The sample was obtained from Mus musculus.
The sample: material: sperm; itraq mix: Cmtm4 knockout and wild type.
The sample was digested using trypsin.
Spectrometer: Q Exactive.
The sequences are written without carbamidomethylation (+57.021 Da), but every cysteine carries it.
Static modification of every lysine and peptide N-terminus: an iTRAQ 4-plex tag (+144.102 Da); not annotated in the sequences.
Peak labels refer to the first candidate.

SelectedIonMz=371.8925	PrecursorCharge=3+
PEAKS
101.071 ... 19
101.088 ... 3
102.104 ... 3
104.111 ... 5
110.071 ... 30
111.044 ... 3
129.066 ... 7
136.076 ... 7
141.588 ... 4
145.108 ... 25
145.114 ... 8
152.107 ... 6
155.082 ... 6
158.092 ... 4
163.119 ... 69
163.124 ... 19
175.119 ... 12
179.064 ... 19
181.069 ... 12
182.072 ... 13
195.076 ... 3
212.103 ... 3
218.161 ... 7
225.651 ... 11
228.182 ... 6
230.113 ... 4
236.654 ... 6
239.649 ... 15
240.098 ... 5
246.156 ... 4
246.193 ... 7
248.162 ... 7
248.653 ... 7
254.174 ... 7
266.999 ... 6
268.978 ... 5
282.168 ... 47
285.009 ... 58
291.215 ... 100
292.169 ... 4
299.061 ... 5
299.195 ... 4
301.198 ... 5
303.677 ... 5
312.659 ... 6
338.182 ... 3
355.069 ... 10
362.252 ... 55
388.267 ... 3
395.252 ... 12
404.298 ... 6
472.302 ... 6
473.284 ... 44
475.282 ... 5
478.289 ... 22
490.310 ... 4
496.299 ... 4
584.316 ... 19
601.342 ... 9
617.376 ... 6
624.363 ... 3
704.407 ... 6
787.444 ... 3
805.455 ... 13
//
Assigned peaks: 291.215: y1, 362.252: y2, 490.310: y3, 282.168: b1, 141.588: b1(2+), 395.252: b2, 496.299: b3, 248.653: b3(2+), 624.363: b4, 472.302: y3-H2O, 473.284: y3-NH3, 601.342: y4-NH3, 478.289: b3-H2O, 239.649: b3-H2O(2+), 303.677: b4-H2O(2+), 254.174: a1, 212.103: int TQ-H2O, 230.113: int TQ, 101.071: immonium Q, 110.071: immonium H, 145.108: intact tag
Rank 1: HLTQQAK 0.99
Modifications: only the fixed ones
Chemical formula: C43[13C]6H84N14[15N]2O13
Monoisotopic mass: 1112.6546 Da
Mass error: +1.0 ppm
Bonds covered: 6 of 6
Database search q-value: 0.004
Precursor neutral mass: 1112.656 Da